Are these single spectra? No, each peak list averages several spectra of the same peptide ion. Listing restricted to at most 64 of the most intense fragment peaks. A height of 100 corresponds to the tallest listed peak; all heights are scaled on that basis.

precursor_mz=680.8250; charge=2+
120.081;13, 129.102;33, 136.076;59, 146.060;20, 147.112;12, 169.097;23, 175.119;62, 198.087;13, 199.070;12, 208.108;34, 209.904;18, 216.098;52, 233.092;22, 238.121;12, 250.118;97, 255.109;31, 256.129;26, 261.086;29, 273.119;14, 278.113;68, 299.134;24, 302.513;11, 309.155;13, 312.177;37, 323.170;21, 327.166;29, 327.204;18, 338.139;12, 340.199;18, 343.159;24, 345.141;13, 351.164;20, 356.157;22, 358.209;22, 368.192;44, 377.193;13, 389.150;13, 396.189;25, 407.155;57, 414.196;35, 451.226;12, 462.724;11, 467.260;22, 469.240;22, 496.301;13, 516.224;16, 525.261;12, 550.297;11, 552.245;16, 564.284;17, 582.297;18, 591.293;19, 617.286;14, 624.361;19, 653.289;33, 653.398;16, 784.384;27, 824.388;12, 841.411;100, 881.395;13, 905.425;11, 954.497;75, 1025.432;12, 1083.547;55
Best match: NYELGC[+57.0215]QALHR
Estimated confidence: near certain
Chemical formula: C57H89N19O18S | Intensity explained: 44% | Protein: Uncharacterized HTH-type transcriptional regulator YjhI (yjhI, P39360) | Residues: 68-78 | Residues the ladder does not order: N1-Y2, A8-L9
Annotated peaks:
- 175.119: y1+
- 312.177: y2+
- 496.301: y4+
- 624.361: y5+
- 784.384: y6+
- 841.411: y7+
- 954.497: y8+
- 1083.547: y9+
- 278.113: b2+
- 407.155: b3+
- 824.388: y7-NH3+
- 469.240: y8-NH3++
- 261.086: b2-NH3+
- 389.150: b3-H2O+
- 250.118: a2+
- 136.076: Y immonium

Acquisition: The sample under study is from Escherichia coli. The fragments were produced by HCD.